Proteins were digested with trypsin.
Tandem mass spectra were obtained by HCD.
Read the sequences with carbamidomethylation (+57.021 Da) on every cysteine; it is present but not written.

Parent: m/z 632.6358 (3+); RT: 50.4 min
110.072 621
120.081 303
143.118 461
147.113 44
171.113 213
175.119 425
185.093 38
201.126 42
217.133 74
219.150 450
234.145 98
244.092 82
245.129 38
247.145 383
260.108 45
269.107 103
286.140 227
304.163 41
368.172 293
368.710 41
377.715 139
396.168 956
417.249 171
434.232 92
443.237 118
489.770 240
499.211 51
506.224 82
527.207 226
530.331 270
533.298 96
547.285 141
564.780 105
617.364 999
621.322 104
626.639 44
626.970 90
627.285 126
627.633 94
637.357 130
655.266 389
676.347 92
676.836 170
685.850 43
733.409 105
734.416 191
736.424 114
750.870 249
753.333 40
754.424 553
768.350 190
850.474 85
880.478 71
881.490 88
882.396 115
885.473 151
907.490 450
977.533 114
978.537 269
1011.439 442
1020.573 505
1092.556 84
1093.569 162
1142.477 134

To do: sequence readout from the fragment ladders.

The precursor ion at m/z 632.6358 carries charge 3+, so its neutral mass is 1894.886 Da.

Reading the y ions from the C-terminus, with water plus a proton (19.018) as the start:
y1 175.119: +156.101 = R
y2 304.163: +129.044 = E
y3 417.249: +113.086 = L/I
y4 530.331: +113.082 = L/I
y5 617.364: +87.033 = S
y6 754.424: +137.060 = H
y7 885.473: +131.049 = M
The last y ion falls 1010.42 short of MH+, which corresponds to a gap of unknown composition

b ions: N-terminus first, starting mass one proton (1.007):
b 396.168: +395.161 = a gap of unknown composition
b 527.207: +131.039 = M
b 655.266: +128.059 = Q
b 768.350: +113.084 = L/I
b 882.396: +114.046 = N
b 1011.439: +129.043 = E
b 1142.477: +131.038 = M

Putting the steps together: {395.161}MQLNEMHSLLER. This is not a full sequence. Any L could be I.

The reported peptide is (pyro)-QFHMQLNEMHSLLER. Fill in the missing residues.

The gap of 395.161 is (pyro)-QFH, calculated 395.159.
The whole peptide comes to 1894.882 Da, against 1894.886 measured.

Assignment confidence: 0.99
Peak identities:
m/z 110.072: immonium H
m/z 120.081: immonium F
m/z 175.119: y1
m/z 244.092: int. NE
m/z 260.108: int. MQ
m/z 269.107: int. HM
m/z 304.163: y2
m/z 368.172: a3
m/z 368.710: y6-18^2
m/z 377.715: y6^2
m/z 396.168: b3
m/z 417.249: y3
m/z 434.232: y7-18^2
m/z 443.237: y7^2
m/z 499.211: a4
m/z 506.224: b8^2
m/z 527.207: b4
m/z 530.331: y4
m/z 564.780: y9^2
m/z 617.364: y5
m/z 621.322: y10^2
m/z 626.639: prec-18^3
m/z 626.970: prec-18^3 isotope
m/z 655.266: b5
m/z 676.347: y11-18^2
m/z 676.836: y11-17^2
m/z 750.870: y12^2
m/z 754.424: y6
m/z 768.350: b6
m/z 882.396: b7
m/z 885.473: y7
m/z 1011.439: b8
m/z 1142.477: b9